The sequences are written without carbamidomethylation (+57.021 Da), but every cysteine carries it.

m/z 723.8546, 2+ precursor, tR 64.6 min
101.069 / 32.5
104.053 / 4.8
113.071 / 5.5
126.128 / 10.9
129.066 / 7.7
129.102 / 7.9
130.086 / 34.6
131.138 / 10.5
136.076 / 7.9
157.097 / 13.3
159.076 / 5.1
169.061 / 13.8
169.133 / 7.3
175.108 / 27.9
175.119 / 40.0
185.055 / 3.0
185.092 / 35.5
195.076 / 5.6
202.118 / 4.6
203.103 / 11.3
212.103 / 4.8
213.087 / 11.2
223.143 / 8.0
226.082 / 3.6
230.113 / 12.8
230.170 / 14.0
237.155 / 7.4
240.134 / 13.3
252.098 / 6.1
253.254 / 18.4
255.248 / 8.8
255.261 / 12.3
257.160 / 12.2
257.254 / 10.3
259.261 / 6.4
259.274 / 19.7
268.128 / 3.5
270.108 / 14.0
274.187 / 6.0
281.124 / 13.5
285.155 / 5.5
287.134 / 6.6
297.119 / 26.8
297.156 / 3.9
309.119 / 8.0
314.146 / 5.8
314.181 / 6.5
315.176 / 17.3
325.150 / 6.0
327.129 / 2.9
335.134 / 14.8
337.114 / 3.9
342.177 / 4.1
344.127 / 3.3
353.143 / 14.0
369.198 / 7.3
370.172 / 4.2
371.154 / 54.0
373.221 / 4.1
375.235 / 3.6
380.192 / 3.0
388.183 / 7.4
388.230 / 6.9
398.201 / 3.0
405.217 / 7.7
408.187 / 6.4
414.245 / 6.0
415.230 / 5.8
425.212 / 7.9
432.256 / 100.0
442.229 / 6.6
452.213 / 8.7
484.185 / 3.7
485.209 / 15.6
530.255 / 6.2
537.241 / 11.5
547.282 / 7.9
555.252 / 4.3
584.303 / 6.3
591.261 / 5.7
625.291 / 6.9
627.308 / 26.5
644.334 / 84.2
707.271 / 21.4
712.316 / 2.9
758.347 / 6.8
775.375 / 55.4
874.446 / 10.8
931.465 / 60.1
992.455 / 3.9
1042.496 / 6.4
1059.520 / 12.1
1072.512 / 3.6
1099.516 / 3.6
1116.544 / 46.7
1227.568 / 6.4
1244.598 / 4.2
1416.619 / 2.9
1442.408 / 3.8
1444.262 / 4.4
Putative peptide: TTQGQGVMPDGTVR
Match probability: 0.99
Modified residues: none
Chemical formula: C58H99N19O22S
Calculated mass: 1445.6933 Da
Share of listed intensity explained: 58%
Bond coverage: 12 of 13
Neutral mass: 1445.695 Da
Annotation: [(104.053, "imm. M"), (129.102, "GV-CO internal"), (157.097, "GV internal"), (159.076, "GT internal"), (175.108, "a2"), (175.119, "y1"), (185.092, "b2-H2O"), (202.118, "TQ-CO internal"), (203.103, "b2"), (212.103, "TQ-H2O internal"), (213.087, "PD internal"), (230.113, "TQ internal"), (257.160, "y2-NH3"), (270.108, "PDG internal"), (274.187, "y2"), (285.155, "QGV internal"), (287.134, "TQG internal"), (314.146, "QGQ internal"), (342.177, "GQGV internal"), (344.127, "MPD internal"), (370.172, "b4-H2O"), (371.154, "b4-NH3"), (375.235, "y3"), (388.183, "b4"), (414.245, "y4-H2O"), (415.230, "y4-NH3"), (432.256, "y4"), (530.255, "y5-NH3"), (547.282, "y5"), (555.252, "b6-H2O"), (627.308, "y6-NH3"), (644.334, "y6"), (758.347, "y7-NH3"), (775.375, "y7"), (874.446, "y8"), (931.465, "y9"), (1042.496, "y10-NH3"), (1059.520, "y10"), (1099.516, "y11-NH3"), (1116.544, "y11"), (1227.568, "y12-NH3"), (1244.598, "y12")]

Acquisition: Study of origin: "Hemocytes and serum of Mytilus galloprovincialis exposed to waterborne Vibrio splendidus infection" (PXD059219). The sample material stems from Mytilus galloprovincialis. Experimental condition: run type: fraction series; material: hemocytes; tmt mix: 5 control and 5 Vibrio splendidus infected pools; fraction: high pH fraction 1. Enzyme: trypsin. Instrument: LTQ Orbitrap Elite.